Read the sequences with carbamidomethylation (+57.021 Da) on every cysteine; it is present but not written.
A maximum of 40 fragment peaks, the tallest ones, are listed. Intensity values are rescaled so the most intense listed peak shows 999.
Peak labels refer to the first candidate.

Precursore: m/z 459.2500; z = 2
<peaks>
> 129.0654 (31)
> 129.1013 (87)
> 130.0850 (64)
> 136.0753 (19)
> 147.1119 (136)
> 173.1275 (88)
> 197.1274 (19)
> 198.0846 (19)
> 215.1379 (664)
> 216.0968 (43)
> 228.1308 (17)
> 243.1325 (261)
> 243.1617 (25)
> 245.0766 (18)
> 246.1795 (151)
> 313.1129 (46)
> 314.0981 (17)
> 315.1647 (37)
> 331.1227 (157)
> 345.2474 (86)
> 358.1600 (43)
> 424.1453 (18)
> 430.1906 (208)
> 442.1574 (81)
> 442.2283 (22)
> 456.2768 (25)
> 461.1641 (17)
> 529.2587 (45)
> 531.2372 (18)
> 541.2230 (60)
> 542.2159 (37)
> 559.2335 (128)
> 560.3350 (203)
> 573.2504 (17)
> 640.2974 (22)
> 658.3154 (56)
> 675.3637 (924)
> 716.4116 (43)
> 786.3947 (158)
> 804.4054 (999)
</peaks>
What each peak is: y1-H2O = 129.1013 | y1-NH3 = 130.0850 | y1 = 147.1119 | int SQ-H2O = 198.0846 | a2 = 215.1379 | int SQ = 216.0968 | int QV = 228.1308 | b2 = 243.1325 | int ED = 245.0766 | y2 = 246.1795 | int DSQ-H2O = 313.1129 | int SQV = 315.1647 | int DSQ = 331.1227 | y3 = 345.2474 | b3 = 358.1600 | int DSQV = 430.1906 | y4-NH3 = 456.2768 | y5 = 560.3350 | b5 = 573.2504 | y6 = 675.3637 | y7-H2O = 786.3947 | y7 = 804.4054
Peptide call: IEDSQVVK, 99%
Modified residues: none; Formula: C39H68N10O15; Protein match: T-complex protein 1 subunit gamma (cct-3, Q9N4J8); Residues: 212-219; Species: Caenorhabditis elegans; Observed mass: 916.485 Da; Residues the ladder does not order: S4-Q5

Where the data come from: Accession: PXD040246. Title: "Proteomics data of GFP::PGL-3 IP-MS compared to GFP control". Organism of origin: Caenorhabditis elegans. Experimental condition: material: embryos; treatment: heat stress (26 °C); extract: GFP-Trap immunoprecipitation. The peptides come from proteins digested with trypsin. The spectra come from Orbitrap Exploris 480, and fragmentation was by HCD.